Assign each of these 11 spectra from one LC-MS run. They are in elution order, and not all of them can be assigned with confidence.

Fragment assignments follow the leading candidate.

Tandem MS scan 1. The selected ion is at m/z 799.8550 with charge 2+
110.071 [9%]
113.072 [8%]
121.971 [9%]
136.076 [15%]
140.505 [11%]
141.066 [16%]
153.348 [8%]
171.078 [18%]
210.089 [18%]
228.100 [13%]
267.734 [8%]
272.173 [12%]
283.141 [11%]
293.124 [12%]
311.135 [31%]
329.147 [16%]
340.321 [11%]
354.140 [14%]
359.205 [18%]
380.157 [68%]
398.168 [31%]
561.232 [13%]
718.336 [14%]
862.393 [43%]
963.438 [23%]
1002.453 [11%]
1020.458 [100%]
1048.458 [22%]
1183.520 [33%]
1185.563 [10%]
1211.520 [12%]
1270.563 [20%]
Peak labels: 113.07 a2, 136.08 imm(Y), 141.07 b2, 210.09 b3-H2O, 228.10 b3, 272.17 y2, 311.14 b4-H2O, 329.15 b4, 359.21 y3, 398.17 b5-H2O, 561.23 b6-H2O, 718.34 y6, 862.39 y8, 963.44 y9, 1002.45 y10-H2O, 1020.46 y10, 1183.52 y11, 1270.56 y12
Sequence: (+26.02)-GGSTSYGTGSETESPR - 85%
Bond coverage: 10 of 15 | Source protein: Fibrinogen alpha chain (FGA, P02671) | Measured neutral mass: 1597.695 Da

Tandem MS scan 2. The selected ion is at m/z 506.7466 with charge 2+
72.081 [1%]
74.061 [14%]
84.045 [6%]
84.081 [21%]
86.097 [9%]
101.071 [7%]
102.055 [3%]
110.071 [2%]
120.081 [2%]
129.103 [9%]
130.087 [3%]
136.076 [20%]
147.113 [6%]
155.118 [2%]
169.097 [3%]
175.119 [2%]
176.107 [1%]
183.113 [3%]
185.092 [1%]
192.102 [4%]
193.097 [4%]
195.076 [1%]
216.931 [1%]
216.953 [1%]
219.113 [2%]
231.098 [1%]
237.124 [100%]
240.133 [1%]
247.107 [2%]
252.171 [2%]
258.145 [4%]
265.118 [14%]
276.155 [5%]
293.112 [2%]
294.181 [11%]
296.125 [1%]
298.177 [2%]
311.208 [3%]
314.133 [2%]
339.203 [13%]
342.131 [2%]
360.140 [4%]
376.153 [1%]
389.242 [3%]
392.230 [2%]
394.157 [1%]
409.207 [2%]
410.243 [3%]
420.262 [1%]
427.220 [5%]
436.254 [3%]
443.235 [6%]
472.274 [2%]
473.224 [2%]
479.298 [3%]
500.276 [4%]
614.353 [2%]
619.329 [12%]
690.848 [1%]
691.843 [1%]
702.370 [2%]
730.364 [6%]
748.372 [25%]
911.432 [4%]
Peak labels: 74.06 a1, 84.05 imm(E-H2O), 84.08 imm(K-NH3), 86.10 imm(L/I), 102.06 imm(E), 129.10 y1-H2O, 130.09 y1-NH3, 136.08 imm(Y), 147.11 y1, 231.10 T(+27.99)T internal, 237.12 a2, 247.11 b2-H2O, 258.15 y2-H2O, 265.12 b2, 276.16 y2, 293.11 YE internal, 342.13 ET(+27.99)T-H2O internal, 360.14 ET(+27.99)T internal, 376.15 b3-H2O, 389.24 y3, 394.16 b3, 472.27 y4-H2O, 473.22 ET(+27.99)TL internal, 619.33 y5, 730.36 y6-H2O, 748.37 y6, 911.43 y7
Sequence: TYET(+27.99)TLEK - 50%; TYETT(+27.99)LEK - 35%
Source protein: Albumin (ALB, P02768) | Measured neutral mass: 1011.479 Da

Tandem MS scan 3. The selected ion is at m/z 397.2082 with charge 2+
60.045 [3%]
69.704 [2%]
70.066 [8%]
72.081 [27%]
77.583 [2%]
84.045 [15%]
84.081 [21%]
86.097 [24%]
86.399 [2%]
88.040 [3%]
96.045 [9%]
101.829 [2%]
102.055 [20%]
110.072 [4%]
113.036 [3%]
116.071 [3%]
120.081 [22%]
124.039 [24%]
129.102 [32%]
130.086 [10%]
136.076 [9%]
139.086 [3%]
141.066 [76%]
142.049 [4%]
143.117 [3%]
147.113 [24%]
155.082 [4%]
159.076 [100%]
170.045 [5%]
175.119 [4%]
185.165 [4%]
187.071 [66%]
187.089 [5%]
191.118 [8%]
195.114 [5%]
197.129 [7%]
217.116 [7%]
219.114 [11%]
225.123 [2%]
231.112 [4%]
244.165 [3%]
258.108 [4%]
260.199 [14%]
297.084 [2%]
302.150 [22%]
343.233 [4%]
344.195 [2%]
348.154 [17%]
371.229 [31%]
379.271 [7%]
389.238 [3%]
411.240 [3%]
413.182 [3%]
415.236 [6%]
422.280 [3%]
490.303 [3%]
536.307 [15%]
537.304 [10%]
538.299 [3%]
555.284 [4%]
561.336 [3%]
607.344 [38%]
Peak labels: 84.05 imm(E-H2O), 84.08 imm(K-NH3), 86.10 imm(L/I), 102.06 imm(E), 120.08 imm(F), 129.10 y1-H2O, 130.09 y1-NH3, 147.11 y1, 159.08 a2, 187.07 b2, 191.12 AF-CO internal, 219.11 AF internal, 258.11 b3, 260.20 y2, 348.15 EAF internal, 371.23 y3-H2O, 389.24 y3, 536.31 y4, 607.34 y5
Sequence: GEAFT(+27.99)LK - 90%
Bond coverage: 5 of 6 | Measured neutral mass: 792.402 Da

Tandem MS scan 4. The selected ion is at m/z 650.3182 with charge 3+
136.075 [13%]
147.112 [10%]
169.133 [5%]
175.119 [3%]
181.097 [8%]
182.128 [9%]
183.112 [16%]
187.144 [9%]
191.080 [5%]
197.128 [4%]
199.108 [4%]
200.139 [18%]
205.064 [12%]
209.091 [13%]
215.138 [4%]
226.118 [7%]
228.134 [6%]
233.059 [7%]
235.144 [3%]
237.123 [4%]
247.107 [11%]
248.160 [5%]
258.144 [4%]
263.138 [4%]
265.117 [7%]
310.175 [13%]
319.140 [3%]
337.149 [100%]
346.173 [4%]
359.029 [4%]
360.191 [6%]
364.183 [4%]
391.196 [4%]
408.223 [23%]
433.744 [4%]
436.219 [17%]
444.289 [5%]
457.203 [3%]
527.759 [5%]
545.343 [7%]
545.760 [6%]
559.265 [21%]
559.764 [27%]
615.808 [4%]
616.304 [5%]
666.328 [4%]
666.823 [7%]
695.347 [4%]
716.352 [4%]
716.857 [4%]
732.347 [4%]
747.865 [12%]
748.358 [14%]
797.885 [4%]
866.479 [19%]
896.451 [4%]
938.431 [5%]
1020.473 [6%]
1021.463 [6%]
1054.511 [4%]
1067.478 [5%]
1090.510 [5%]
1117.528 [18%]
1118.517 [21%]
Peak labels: 136.08 imm(Y), 147.11 y1, 187.14 TL-CO internal, 197.13 TL-H2O internal, 199.11 a2, 200.14 QV-CO internal, 209.09 b2-H2O, 215.14 TL internal, 226.12 PQ internal, 228.13 QV internal, 235.14 VY-CO internal, 237.12 YT-CO internal, 247.11 YT-H2O internal, 248.16 y2, 263.14 VY internal, 265.12 YT internal, 337.15 b3-H2O, 391.20 QVY internal, 436.22 b4-H2O, 527.76 y9-CH4SO(2+), 559.76 y9(2+), 616.30 y10(2+), 666.82 y11(2+), 748.36 y12(2+), 797.89 y13(2+), 1021.46 y8, 1054.51 y9-CH4SO, 1118.52 y9
Sequence: EPQVYTLPPS(+27.99)REEM(+15.99)TK - 70%; EPQVYTLPPSREEM(+15.99)T(+27.99)K - 15%
Measured neutral mass: 1947.933 Da

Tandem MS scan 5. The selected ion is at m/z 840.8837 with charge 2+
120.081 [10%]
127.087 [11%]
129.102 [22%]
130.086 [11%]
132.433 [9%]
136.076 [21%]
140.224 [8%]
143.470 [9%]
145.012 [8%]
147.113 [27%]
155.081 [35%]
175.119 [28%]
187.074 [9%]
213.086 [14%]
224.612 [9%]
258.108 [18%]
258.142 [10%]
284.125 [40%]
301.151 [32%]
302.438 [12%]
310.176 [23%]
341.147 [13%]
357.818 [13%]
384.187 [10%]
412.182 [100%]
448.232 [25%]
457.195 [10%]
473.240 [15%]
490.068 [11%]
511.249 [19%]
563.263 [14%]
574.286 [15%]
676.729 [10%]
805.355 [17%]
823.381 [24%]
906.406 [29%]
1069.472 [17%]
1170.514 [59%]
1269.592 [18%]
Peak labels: 127.09 a2, 129.10 y1-H2O, 130.09 y1-NH3, 136.08 imm(Y), 147.11 y1, 155.08 b2, 258.11 EQ internal, 284.13 b3, 310.18 y2, 384.19 a4, 412.18 b4, 473.24 y3, 511.25 b5, 574.29 y4, 805.36 y6, 906.41 y7, 1069.47 y8, 1170.51 y9, 1269.59 y10
Sequence: (+26.02)-AGEQVTYTC(+57.02)ATYYK - 90%
Bond coverage: 11 of 13 | Source protein: Complement factor H (CFH, P08603) | Measured neutral mass: 1679.753 Da

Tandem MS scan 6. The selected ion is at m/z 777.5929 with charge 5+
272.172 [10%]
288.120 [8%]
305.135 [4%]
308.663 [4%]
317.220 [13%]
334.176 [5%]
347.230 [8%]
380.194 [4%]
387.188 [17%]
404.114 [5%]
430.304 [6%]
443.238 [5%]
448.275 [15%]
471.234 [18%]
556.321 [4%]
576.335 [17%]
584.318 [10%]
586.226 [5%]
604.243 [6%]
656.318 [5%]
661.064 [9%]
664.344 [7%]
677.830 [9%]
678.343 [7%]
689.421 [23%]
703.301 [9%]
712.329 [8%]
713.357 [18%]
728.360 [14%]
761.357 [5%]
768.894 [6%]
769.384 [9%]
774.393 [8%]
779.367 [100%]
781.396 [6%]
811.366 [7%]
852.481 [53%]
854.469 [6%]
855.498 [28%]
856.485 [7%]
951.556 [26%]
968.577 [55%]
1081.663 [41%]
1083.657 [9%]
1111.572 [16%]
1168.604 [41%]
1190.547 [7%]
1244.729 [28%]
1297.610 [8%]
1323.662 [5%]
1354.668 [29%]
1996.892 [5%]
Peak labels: 317.22 y3, 334.18 b3, 380.19 HLE internal, 430.30 y4, 443.24 a4, 471.23 b4, 556.32 a5, 584.32 b5, 712.33 b12(2+), 713.36 b6, 811.37 b21(3+), 855.50 y9, 951.56 y10-NH3, 968.58 y10, 1081.66 y11, 1244.73 y12
Sequence: SFVHLEPM(+15.99)SHELPC(+57.02)GHTQTVQAHYILN(-17.03)GGTLLGLK - 30%
Measured neutral mass: 3882.928 Da

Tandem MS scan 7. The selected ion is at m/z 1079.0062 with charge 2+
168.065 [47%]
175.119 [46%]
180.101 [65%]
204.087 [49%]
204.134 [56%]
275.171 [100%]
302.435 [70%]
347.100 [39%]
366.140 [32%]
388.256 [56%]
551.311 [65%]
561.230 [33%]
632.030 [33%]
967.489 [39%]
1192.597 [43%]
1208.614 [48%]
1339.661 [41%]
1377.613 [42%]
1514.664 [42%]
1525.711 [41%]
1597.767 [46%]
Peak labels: 204.13 y2, 275.17 y3, 388.26 y4, 551.31 y5, 561.23 b5, 1208.61 y12, 1339.66 y13, 1525.71 y15
Sequence: IM(+15.99)NGEADAMSLD(-18.01)GGFVYIAGK - 25%; IM(+15.99)NGEADAMS(-18.01)LDGGFVYIAGK - 15%
Measured neutral mass: 2155.998 Da

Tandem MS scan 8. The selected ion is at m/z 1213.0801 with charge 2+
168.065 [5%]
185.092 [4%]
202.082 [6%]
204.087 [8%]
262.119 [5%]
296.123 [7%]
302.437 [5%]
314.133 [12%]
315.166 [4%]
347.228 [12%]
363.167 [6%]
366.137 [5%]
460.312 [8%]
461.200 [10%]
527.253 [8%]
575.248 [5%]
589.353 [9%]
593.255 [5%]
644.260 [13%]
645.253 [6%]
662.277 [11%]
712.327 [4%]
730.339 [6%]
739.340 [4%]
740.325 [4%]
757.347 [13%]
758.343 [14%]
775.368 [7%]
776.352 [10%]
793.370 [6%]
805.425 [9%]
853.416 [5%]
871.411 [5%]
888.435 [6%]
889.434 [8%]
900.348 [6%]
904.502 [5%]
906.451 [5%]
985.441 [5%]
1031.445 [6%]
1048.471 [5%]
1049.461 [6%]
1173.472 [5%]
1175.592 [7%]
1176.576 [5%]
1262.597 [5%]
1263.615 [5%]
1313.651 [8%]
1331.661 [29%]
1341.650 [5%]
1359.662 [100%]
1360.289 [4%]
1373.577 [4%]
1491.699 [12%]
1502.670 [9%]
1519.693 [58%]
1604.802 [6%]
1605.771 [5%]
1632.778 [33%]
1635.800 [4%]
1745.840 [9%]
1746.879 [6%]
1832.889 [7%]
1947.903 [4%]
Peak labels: none
Sequence: no confident match
Measured neutral mass: 2424.146 Da

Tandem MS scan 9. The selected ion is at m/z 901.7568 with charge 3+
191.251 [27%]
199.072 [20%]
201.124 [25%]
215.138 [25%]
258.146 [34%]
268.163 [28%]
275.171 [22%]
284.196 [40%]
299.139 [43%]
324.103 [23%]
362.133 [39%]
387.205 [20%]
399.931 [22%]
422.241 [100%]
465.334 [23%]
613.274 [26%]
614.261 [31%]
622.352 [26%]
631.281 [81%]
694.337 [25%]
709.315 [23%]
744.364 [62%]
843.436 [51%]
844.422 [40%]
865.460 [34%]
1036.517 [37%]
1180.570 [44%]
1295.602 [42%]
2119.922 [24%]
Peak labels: none
Sequence: not identified
Measured neutral mass: 2702.249 Da

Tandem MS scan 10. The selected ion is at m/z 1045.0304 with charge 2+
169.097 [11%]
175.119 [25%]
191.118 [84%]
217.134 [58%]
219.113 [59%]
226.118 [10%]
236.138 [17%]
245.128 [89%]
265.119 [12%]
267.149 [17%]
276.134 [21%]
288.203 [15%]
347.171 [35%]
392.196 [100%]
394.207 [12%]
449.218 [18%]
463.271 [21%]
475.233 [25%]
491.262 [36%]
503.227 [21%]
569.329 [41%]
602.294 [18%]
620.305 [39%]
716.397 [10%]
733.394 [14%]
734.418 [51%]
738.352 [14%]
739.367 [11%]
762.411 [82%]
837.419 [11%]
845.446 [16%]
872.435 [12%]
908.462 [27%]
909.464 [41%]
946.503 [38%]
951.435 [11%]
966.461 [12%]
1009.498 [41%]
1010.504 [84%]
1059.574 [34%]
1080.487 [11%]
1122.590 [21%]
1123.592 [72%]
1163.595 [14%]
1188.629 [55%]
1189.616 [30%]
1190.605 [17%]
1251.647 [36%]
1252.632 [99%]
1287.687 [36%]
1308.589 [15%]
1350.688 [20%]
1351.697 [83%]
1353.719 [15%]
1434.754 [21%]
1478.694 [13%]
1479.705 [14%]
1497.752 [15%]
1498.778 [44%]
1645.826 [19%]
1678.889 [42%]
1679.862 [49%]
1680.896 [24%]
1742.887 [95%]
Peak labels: 175.12 y1, 191.12 a2, 217.13 PF-CO internal, 219.11 b2, 226.12 QP internal, 245.13 PF internal, 276.13 FQ internal, 288.20 y2, 347.17 b3, 392.20 PFF internal, 491.26 PFFV internal, 620.31 PFFVE internal, 733.39 PFFVEL internal, 738.35 b6, 762.41 y6, 837.42 b7, 845.45 y7-CH4SO, 909.46 y7, 946.50 y8-CH4SO, 966.46 b8, 1009.50 y16(2+), 1010.50 y8, 1123.59 y9, 1163.60 b10-NH3, 1188.63 y10-CH4SO, 1252.63 y10, 1287.69 y11-CH4SO, 1351.70 y11, 1434.75 y12-CH4SO, 1498.78 y12, 1645.83 y13, 1678.89 y14-CH4SO, 1742.89 y14
Sequence: AFQPFFVELTM(+15.99)PYS(+27.99)VIR - 75%; AFQPFFVELT(+27.99)M(+15.99)PYSVIR - 10%
Measured neutral mass: 2088.046 Da

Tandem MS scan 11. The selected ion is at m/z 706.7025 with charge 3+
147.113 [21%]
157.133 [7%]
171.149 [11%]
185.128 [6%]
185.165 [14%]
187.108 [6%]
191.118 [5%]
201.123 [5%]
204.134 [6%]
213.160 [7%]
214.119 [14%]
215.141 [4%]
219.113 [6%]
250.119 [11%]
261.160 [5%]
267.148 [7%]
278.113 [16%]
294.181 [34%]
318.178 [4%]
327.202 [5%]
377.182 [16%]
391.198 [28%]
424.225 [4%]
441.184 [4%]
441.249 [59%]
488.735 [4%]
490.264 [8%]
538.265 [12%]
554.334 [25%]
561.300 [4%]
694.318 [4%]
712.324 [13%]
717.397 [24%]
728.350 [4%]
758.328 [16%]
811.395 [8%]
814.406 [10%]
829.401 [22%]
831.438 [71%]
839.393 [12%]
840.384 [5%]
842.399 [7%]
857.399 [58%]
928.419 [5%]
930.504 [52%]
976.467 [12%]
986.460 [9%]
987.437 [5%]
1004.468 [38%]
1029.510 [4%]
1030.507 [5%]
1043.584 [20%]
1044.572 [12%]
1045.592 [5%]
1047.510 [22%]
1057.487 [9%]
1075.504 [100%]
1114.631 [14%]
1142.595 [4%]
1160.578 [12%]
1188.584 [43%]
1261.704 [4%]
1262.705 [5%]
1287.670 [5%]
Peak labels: 147.11 y1, 157.13 AL-CO internal, 185.13 AL internal, 185.17 LV-CO internal, 191.12 FA-CO internal, 213.16 LV internal, 214.12 VN internal, 215.14 a2, 219.11 FA internal, 250.12 NY-CO internal, 261.16 IF internal, 278.11 NY internal, 294.18 y2, 327.20 LVN internal, 377.18 VNY internal, 391.20 NYI internal, 424.23 y3-NH3, 441.25 y3, 490.26 LVNY internal, 538.27 NYIF internal, 554.33 y4, 717.40 y5, 758.33 b6, 814.41 y6-NH3, 829.40 a7, 831.44 y6, 839.39 b7-H2O, 857.40 b7, 930.50 y7, 976.47 a8, 986.46 b8-H2O, 987.44 b8-NH3, 1004.47 b8, 1043.58 y8, 1047.51 a9, 1057.49 b9-H2O, 1075.50 b9, 1114.63 y9, 1188.58 b10, 1261.70 y10, 1262.71 y10 isotope, 1287.67 b11
Sequence: ELDRDT(+27.99)VFALVNYIFFK - 65%; (+27.99)-ELDRDTVFALVNYIFFK - 20%
Measured neutral mass: 2117.086 Da

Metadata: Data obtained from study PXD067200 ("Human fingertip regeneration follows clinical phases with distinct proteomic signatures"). Species sampled: Homo sapiens. Recorded for this sample: material: wound fluid; clinical group: fingertip amputation wound; treatment: silicone finger cap. The peptides come from proteins digested with trypsin. Instrument: Q Exactive HF.